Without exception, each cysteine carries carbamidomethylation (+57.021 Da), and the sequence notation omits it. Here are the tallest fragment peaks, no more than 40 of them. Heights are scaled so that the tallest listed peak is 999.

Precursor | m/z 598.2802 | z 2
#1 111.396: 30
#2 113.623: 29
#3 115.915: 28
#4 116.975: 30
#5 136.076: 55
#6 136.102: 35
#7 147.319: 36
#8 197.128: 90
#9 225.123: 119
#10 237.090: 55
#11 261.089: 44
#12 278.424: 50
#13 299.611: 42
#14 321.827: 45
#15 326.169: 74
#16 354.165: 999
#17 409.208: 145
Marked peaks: 354.165 [b3], 225.123 [b2], 197.128 [a2], 326.169 [a3], 237.090 [y2], 136.076 [Imm-Y]
Peptide call: (-17.03)-QIEELYSISM
Match confidence: fairly confident, 90%
Other candidates: none found
Error: -1.7 ppm
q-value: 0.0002
Protein: Long-chain-fatty-acid--CoA ligase 6 (ACSL6, Q9UKU0)
Organism: Homo sapiens
Residues the ladder does not order: Q1-I2, E4-I8, S9-M10

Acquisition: Sample origin: Homo sapiens. Sample conditions: material: retinal pigment epithelium, organelle-enriched fraction; clinical group: no AMD (Minnesota Grading System stage 1). Proteins were subjected to digestion with trypsin. Instrument of acquisition: Orbitrap Fusion Lumos.